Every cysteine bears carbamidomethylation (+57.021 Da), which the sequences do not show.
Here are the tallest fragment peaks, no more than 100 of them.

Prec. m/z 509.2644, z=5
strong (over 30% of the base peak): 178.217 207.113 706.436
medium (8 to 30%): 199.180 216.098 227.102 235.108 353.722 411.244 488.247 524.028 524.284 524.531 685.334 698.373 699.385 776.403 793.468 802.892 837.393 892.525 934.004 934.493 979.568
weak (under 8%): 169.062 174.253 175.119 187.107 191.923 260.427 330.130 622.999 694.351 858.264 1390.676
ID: SFSQPEAGGSHHK(+114.04)VSVSPVVHVR
Match confidence: strong, 90%
Elemental formula: C110H172N36O34
Calculated mass: 2541.2837 Da
Intensity explained: 49%
Protein's organism: Homo sapiens
Observed mass: 2541.286 Da
Order taken from the database: S1-F2, S3-Q4, P5-E6, A7-V14, S15-V16, P18-V20, H21-V22
Explained peaks: y1 at 175.119, y3 at 411.244, y6 at 706.436, y6^2 at 353.722, y7 at 793.468, y9 at 979.568, y17^2 at 934.004, y19^3 at 698.373, b2 at 235.108, a2 at 207.113, int. VS at 187.107, int. SQ at 216.098, int. PE at 227.102

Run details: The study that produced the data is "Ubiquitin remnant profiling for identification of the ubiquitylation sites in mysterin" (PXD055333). Sample origin: Homo sapiens. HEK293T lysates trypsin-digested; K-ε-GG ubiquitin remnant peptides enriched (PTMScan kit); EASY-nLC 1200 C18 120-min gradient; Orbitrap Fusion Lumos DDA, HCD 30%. Experimental condition: strain: HEK293T; material: cells; genotype: mysterin RING finger mutant (H4014N) overexpression; extract: K-ε-GG ubiquitin remnant peptide enrichment. Protein cleavage by trypsin. Setup: Orbitrap Fusion Lumos, HCD.